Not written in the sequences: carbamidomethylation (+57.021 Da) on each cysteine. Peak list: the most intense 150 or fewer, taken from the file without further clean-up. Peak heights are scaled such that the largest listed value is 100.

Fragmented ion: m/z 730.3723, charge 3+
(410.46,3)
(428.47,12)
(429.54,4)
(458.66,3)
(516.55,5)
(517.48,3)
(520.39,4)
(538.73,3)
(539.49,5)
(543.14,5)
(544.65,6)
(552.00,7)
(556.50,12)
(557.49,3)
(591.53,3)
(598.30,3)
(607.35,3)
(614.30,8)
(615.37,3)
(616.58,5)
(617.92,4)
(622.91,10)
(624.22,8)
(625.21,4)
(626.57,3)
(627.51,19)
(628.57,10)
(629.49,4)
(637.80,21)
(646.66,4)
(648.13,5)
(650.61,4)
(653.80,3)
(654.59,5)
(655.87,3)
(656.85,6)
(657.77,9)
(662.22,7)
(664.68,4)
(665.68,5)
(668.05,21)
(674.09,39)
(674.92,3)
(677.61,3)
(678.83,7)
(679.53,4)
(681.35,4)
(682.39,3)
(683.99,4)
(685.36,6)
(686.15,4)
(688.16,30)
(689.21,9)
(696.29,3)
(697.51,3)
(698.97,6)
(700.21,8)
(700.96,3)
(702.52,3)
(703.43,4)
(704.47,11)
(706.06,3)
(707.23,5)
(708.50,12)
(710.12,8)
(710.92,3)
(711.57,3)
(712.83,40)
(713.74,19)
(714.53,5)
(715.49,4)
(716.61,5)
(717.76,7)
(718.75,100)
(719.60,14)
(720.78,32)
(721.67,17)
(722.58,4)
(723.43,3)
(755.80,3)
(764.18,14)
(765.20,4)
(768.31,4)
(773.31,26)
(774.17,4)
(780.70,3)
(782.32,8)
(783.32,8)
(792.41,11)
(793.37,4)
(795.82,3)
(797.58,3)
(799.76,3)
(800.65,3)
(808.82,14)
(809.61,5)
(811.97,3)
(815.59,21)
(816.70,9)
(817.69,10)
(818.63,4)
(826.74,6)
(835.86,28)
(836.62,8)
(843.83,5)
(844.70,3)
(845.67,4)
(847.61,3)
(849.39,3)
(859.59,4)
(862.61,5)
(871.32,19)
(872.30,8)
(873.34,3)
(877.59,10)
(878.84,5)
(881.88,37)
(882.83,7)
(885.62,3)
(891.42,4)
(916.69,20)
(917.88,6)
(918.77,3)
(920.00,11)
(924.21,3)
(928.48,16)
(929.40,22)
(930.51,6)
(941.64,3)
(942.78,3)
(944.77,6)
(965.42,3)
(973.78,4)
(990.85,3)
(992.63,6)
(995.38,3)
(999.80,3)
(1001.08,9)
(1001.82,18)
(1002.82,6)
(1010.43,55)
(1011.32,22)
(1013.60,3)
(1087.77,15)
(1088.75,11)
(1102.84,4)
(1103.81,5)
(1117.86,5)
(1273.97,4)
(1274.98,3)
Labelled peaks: y4+ 428.47; y5+ +Q 556.50; y6+ +A 627.51; y8+ +ST 815.59; y9+ +T 916.69; y14++ 792.41; y15++ +S 835.86; y16++ +A 871.32; y18++ +YD 1010.43; y18+++ 674.09; b5+ 520.39; b8+ +SNR 877.59; b10+ +PI 1087.77; b11++ +W 637.80; b12++ +T 688.16; b15++ +STA 817.69; b16++ +Q 881.88; b7-NH3+ 704.47; b15-H2O++ 808.82; y4+ M+1 429.54; y5+ M+1 557.49; y6+ M+1 628.57; y8+ M+1 816.70; y9+ M+1 917.88; b10+ M+1 1088.75
Rank 1: AVYDASNRPIWTSTAQPSPK (0.99)
Modified residues: none
Intensity explained: 33%
Bonds covered: 11 of 19
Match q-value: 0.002
Protein: Bulb-type lectin domain-containing protein (SELMODRAFT_438249, D8QVB2)
Residues: 69-88
Species: Selaginella moellendorffii
Observed mass: 2188.095 Da
Termini: one end was not made by the enzyme

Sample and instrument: The sample is from Selaginella moellendorffii. Co-fractionation mass spectrometry of a native protein extract from the spike moss Selaginella moellendorffii to discover conserved protein complexes. One extract from green tissue was separated by size exclusion chromatography and by a triple-column ion exchange series, and each fraction was analysed by LC-MS/MS. Experimental condition: run type: fraction series; material: green tissue; extract: native protein extract, size exclusion chromatography; fraction: SEC fraction 30. The digestion used trypsin. Run on Orbitrap Fusion Lumos. Expect fragment mass errors of up to 0.5 m/z.